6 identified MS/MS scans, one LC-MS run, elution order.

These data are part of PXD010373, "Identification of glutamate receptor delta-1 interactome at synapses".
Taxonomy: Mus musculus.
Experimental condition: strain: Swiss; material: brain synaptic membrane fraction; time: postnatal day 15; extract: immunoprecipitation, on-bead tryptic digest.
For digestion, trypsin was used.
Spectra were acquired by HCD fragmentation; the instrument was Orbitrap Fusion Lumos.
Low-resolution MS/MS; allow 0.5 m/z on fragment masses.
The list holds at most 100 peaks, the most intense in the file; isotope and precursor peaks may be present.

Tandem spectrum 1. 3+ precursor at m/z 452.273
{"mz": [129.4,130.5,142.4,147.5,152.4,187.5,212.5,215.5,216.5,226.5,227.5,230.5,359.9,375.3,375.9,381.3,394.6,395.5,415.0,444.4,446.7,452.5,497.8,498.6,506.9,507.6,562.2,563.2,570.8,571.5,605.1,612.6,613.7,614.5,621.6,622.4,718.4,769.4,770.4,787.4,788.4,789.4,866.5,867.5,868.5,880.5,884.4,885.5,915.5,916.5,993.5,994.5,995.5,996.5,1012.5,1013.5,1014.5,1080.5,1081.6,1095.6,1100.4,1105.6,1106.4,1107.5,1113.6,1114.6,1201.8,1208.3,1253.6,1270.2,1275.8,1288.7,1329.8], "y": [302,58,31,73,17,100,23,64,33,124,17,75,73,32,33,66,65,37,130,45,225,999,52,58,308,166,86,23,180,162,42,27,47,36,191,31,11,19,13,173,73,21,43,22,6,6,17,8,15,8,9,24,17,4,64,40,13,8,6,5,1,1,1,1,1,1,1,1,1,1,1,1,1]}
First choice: LTKPKPQAESKK (prob. 0.99)
Theoretical neutral mass: 1353.7980 Da
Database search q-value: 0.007
Organism: Mus musculus
Peak labels: 562.2 is y5, 787.4 is y7 +PQ, 394.6 is y7²⁺, 915.5 is y8 +K, 1012.5 is y9 +P, 506.9 is y9²⁺, 570.8 is y10²⁺ +K, 621.6 is y11²⁺ +T, 415.0 is y11³⁺, 993.5 is b9, 1080.5 is b10 +S, 605.1 is b11²⁺ +K, 769.4 is y7-H2O, 994.5 is y9-H2O, 612.6 is y11-H2O²⁺, 446.7 is p-H2O³⁺, 563.2 is y5 M+1, 788.4 is y7 M+1, 916.5 is y8 M+1, 995.5 is y9-H2O M+1, 1013.5 is y9 M+1, 1081.6 is b10 M+1

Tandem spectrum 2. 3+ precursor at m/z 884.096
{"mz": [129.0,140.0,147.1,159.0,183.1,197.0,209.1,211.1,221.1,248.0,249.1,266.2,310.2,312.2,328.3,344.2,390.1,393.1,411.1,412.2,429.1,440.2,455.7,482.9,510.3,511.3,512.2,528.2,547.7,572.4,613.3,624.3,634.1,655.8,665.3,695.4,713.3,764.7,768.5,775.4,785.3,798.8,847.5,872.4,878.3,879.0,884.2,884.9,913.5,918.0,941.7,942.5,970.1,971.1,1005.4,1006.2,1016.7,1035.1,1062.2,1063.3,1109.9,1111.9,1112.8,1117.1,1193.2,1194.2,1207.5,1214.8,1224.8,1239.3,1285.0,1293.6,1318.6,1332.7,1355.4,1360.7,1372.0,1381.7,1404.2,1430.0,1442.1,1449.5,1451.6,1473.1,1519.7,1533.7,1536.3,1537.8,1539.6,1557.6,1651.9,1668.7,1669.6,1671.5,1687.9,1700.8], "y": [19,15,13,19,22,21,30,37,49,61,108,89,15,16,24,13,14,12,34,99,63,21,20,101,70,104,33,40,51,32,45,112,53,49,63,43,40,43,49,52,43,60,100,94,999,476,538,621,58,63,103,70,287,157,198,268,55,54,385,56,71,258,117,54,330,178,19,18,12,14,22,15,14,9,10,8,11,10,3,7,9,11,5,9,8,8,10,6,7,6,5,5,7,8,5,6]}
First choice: QHYVLAGGMGTPSEEEPSRPSPAPR (prob. 0.99)
Theoretical neutral mass: 2649.2605 Da
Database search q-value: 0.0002
Organism: Mus musculus
Peak labels: 440.2 is y4, 624.3 is y6 +PS, 482.9 is y9²⁺ +PSR, 768.5 is y14²⁺, 847.5 is y16²⁺ +GT, 941.7 is y18²⁺ +GM, 970.1 is y19²⁺ +G, 1062.2 is y21²⁺ +LA, 1111.9 is y22²⁺ +V, 1193.2 is y23²⁺ +Y, 266.2 is b2 +QH, 429.1 is b3 +Y, 528.2 is b4 +V, 248.0 is b2-H2O, 249.1 is b2-NH3, 411.1 is b3-H2O, 412.2 is b3-NH3, 511.3 is b4-NH3, 695.4 is b6-NH3, 613.3 is a5, 1005.4 is y20²⁺ or b19-H2O²⁺, 878.3 is p-H2O³⁺, 512.2 is b4-NH3 M+1

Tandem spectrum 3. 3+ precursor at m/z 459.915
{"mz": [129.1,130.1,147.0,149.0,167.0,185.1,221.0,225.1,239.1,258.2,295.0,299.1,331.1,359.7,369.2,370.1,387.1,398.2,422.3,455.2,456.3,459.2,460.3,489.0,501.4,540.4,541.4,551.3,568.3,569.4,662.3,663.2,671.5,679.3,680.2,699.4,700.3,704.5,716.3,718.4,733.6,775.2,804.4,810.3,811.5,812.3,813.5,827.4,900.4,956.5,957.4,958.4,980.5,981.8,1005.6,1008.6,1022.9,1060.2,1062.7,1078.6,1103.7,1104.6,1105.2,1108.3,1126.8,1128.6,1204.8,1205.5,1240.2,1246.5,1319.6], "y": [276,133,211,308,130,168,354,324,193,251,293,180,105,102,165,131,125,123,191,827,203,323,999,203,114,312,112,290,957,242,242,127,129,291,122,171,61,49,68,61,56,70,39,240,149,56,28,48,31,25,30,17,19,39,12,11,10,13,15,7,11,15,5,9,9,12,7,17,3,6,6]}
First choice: RLQGLMQEFQK (prob. 0.99)
Theoretical neutral mass: 1376.7235 Da
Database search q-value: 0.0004
Organism: Mus musculus
Peak labels: 147.0 is y1 +K, 422.3 is y3 +FQ, 551.3 is y4 +E, 679.3 is y5 +Q, 810.3 is y6 +M, 980.5 is y8 +GL, 398.2 is b3 +RLQ, 455.2 is b4 +G, 568.3 is b5 +L, 699.4 is b6 +M, 827.4 is b7 +Q, 956.5 is b8 +E, 258.2 is y2-NH3, 662.3 is y5-NH3, 129.1 is a1 or y1-H2O, 456.3 is b4 M+1, 569.4 is b5 M+1, 663.2 is y5-NH3 M+1, 680.2 is y5 M+1, 700.3 is b6 M+1, 811.5 is y6 M+1

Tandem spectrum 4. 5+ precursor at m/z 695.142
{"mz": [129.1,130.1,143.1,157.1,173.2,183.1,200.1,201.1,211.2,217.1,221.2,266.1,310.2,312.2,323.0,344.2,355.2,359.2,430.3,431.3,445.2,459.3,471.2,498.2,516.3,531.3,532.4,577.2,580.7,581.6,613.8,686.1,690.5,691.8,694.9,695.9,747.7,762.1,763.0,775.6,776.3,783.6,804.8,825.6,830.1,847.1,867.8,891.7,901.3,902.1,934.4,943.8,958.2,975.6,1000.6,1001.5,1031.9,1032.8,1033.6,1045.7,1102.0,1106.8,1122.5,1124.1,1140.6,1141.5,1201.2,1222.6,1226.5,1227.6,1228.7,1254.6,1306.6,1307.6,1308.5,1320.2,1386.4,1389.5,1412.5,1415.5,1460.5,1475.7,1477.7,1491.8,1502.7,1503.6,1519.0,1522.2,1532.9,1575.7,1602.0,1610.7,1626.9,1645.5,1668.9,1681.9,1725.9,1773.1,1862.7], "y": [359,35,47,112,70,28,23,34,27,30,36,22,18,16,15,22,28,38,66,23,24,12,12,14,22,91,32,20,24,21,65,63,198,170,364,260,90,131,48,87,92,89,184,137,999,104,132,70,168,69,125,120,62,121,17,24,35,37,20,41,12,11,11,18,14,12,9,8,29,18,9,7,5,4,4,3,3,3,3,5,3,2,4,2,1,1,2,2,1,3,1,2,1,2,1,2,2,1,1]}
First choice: GVTDLDAVGKDGGSHIDSTVSPHPQEPMLTASPR (prob. 0.99)
Theoretical neutral mass: 3470.6736 Da
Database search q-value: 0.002
Organism: Mus musculus
Peak labels: 359.2 is y3 +SPR, 430.3 is y4 +A, 531.3 is y5 +T, 266.1 is y5²⁺, 775.6 is y7 +ML, 1001.5 is y9 +EP, 1226.5 is y11 +PQ, 613.8 is y11²⁺, 975.6 is y18²⁺, 1031.9 is y19²⁺ +I, 901.3 is y26³⁺, 934.4 is y27³⁺ +V, 157.1 is b2 +GV, 762.1 is b16²⁺, 867.8 is b26³⁺, 943.8 is b28³⁺ +PM, 355.2 is b4-H2O, 129.1 is a2, 776.3 is y22-H2O³⁺ or b24-NH3³⁺, 691.8 is p-H2O⁵⁺, 431.3 is y4 M+1, 532.4 is y5 M+1, 1227.6 is y11 M+1

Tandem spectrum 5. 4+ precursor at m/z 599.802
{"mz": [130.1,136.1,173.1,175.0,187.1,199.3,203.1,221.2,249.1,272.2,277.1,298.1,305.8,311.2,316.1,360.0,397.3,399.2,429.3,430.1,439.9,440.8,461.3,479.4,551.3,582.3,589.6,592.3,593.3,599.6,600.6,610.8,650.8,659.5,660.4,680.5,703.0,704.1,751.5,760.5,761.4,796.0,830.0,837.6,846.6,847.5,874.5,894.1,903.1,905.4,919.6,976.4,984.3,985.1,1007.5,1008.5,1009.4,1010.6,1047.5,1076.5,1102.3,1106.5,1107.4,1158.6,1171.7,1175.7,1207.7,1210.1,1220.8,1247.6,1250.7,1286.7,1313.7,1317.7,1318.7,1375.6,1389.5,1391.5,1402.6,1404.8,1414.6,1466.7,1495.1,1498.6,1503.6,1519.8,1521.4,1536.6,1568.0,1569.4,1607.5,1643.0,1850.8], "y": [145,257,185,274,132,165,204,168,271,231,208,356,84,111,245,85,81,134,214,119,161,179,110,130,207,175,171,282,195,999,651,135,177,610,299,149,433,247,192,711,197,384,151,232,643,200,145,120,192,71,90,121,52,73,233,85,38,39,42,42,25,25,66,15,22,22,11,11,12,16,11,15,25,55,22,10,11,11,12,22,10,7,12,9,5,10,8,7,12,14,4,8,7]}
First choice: DSIIYLTADSPNVMTTFKHDK (prob. 0.99)
Theoretical neutral mass: 2395.1730 Da
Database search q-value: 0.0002
Organism: Mus musculus
Peak labels: 399.2 is y3 +HDK, 1007.5 is y8, 1106.5 is y9 +V, 610.8 is y10²⁺ +N, 1317.7 is y11 +P, 659.5 is y11²⁺, 1404.8 is y12 +S, 703.0 is y12²⁺, 1519.8 is y13 +D, 760.5 is y13²⁺, 796.0 is y14²⁺ +A, 846.6 is y15²⁺ +T, 903.1 is y16²⁺ +L, 203.1 is b2 +DS, 316.1 is b3 +I, 429.3 is b4 +I, 592.3 is b5 +Y, 130.1 is y1-NH3, 751.5 is y13-H2O²⁺, 894.1 is y16-H2O²⁺, 298.1 is b3-H2O, 1158.6 is b11-H2O, 175.0 is a2, 136.1 is imm Y, 1008.5 is y8 M+1, 1318.7 is y11 M+1

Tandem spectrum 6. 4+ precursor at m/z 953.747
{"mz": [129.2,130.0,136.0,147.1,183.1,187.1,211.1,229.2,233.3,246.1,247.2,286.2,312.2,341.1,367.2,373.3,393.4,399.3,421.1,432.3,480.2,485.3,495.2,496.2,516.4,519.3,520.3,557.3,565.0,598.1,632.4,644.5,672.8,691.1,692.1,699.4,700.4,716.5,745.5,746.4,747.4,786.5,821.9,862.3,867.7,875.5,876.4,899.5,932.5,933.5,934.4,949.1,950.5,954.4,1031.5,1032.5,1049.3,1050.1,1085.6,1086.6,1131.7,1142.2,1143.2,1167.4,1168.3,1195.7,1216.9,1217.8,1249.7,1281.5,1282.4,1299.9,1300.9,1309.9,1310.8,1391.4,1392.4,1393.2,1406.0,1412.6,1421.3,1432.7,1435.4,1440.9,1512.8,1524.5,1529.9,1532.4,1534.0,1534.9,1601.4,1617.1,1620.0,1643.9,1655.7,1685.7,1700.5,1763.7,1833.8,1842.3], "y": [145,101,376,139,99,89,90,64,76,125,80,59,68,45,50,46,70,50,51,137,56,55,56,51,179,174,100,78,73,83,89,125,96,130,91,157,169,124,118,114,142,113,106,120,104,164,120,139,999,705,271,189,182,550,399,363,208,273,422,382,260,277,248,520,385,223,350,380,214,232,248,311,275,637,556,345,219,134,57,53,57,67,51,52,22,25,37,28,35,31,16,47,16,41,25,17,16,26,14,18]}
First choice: ADKVADVSISEVTTLLGNVHSPVVEGYVGENISGEVK (prob. 0.98)
Theoretical neutral mass: 3810.9527 Da
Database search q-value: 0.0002
Organism: Mus musculus
Peak labels: 147.1 is y1 +K, 246.1 is y2 +V, 432.3 is y4 +GE, 519.3 is y5 +S, 632.4 is y6 +I, 875.5 is y8 +EN, 932.5 is y9 +G, 1031.5 is y10 +V, 516.4 is y10²⁺, 598.1 is y11²⁺ +Y, 691.1 is y13²⁺ +EG, 950.5 is y18²⁺, 1085.6 is y21²⁺ +GNV, 1142.2 is y22²⁺ +L, 1299.9 is y25²⁺ +TTL, 187.1 is b2 +AD, 485.3 is b5 +KVA, 699.4 is b7 +DV, 786.5 is b8 +S, 899.5 is b9 +I, 1529.9 is b15, 821.9 is b16²⁺ +L, 745.5 is b22³⁺, 1167.4 is b23²⁺ +V, 1216.9 is b24²⁺ +V, 1281.5 is b25²⁺ +E, 1309.9 is b26²⁺ +G, 1391.4 is b27²⁺ +Y, 1440.9 is b28²⁺ +V, 1534.0 is b30²⁺ +GE, 129.2 is y1-H2O, 229.2 is y2-NH3, 1512.8 is b15-NH3, 136.0 is imm Y, 933.5 is y9 M+1